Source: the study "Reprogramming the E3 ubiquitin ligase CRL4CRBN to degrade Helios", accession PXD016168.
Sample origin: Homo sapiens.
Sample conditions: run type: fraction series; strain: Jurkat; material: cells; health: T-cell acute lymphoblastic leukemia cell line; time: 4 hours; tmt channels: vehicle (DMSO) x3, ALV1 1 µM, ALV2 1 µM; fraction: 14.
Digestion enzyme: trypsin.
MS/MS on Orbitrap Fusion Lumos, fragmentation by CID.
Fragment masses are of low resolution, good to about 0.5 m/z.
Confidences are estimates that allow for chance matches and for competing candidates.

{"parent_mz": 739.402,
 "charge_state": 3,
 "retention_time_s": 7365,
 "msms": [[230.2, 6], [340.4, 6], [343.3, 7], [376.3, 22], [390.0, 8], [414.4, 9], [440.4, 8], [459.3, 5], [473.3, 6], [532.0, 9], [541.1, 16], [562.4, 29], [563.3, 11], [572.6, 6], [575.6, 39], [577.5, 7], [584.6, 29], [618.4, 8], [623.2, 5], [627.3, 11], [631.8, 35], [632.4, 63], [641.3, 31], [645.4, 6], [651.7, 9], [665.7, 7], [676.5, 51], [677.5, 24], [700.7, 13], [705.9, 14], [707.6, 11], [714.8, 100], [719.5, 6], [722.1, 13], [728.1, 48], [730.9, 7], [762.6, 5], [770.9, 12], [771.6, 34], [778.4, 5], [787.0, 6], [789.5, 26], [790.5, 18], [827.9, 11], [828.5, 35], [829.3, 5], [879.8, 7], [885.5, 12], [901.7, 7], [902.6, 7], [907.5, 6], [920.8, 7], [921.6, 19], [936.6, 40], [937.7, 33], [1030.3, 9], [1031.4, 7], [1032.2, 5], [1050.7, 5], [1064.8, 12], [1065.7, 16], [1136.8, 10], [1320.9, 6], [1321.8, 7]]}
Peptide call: (tmt)-ENPHATSNSIFINWK(tmt)
Assignment confidence: confident
Other candidates: nothing close
Chemical formula: C95[13C]8H156N24[15N]2O28; Theoretical neutral mass: 2215.1791 Da; Bonds covered: 10 of 14; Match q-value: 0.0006; Source protein: Testis-expressed protein 10 (TEX10, Q9NXF1); Organism: Homo sapiens; Precursor neutral mass: 2215.184 Da; Residues the ladder does not order: E1-N2, P3-A5, S7-N8
Fragment ions: 376.3 y1; 440.4 b6++; 473.3 b2; 532.0 b8-H2O++; 541.1 b8++; 562.4 y2; 563.3 y2 iso1; 575.6 b9-H2O++; 584.6 b9++; 631.8 b10-H2O++; 641.3 b10++; 676.5 y3; 677.5 y3 iso1; 705.9 b11-NH3++ or b11-H2O++; 714.8 b11++; 770.9 b12++; 778.4 b5; 789.5 y4; 827.9 b13++; 936.6 y5; 1136.8 y7